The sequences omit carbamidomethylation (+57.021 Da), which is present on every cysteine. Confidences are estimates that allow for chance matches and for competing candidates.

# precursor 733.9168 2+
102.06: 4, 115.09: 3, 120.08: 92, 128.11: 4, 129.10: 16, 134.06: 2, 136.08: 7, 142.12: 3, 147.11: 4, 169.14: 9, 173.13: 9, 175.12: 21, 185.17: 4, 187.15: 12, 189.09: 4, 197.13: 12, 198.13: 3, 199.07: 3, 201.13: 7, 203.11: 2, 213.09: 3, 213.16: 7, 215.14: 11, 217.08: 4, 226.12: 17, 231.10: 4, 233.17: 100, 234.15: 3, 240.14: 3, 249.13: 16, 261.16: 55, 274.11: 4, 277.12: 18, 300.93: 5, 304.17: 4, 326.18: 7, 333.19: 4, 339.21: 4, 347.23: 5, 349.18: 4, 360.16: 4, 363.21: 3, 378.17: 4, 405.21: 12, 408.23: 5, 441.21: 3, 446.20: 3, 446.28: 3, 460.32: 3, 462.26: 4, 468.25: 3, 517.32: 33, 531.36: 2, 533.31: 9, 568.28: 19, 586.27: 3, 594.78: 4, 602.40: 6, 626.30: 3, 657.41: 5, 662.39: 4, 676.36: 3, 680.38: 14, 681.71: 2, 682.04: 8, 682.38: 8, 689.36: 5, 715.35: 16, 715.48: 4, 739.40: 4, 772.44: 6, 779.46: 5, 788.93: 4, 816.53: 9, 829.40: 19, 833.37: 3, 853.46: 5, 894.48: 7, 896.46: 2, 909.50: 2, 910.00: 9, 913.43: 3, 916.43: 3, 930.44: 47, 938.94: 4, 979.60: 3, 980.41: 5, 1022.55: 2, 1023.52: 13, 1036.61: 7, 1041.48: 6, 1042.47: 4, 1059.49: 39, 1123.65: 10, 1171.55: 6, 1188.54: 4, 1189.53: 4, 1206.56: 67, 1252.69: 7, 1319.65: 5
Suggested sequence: ITESGYTIAAILSK
Posterior probability: 0.90
Modified residues: none; Calculated mass: 1465.8028 Da; Mass error: +11.1 ppm; Matched intensity: 13%; Backbone bonds with an ion: 12 of 13; Species: Carnobacterium maltaromaticum
Fragment annotation: 147.11 y1+ | 234.15 y2+ | 347.23 y3+ | 460.32 y4+ | 531.36 y5+ | 602.40 y6+ | 715.48 y7+ | 816.53 y8+ | 979.60 y9+ | 1036.61 y10+ | 1123.65 y11+ | 1252.69 y12+ | 215.14 b2+ | 129.10 y1-H2O+ | 197.13 b2-H2O+ | 326.18 b3-H2O+ | 187.15 a2+ | 102.06 Imm-E | 136.08 Imm-Y
Probable second peptide in the scan: FLFETNFYTER/2 at m/z 733.86, with 175.12 y1+ | 261.16 b2+ | 304.17 y2+ | 405.21 y3+ | 408.23 b3+ | 568.28 y4+ | 715.35 y5+ | 829.40 y6+ | 930.44 y7+ | 1059.49 y8+ | 1206.56 y9+ | 1319.65 y10+

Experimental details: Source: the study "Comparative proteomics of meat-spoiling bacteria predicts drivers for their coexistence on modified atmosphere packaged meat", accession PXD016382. Sample details: material: bacterial cells; medium: meat simulation medium; time: exponential growth phase. Proteins were subjected to digestion with trypsin. Instrument: Q Exactive HF-X, HCD.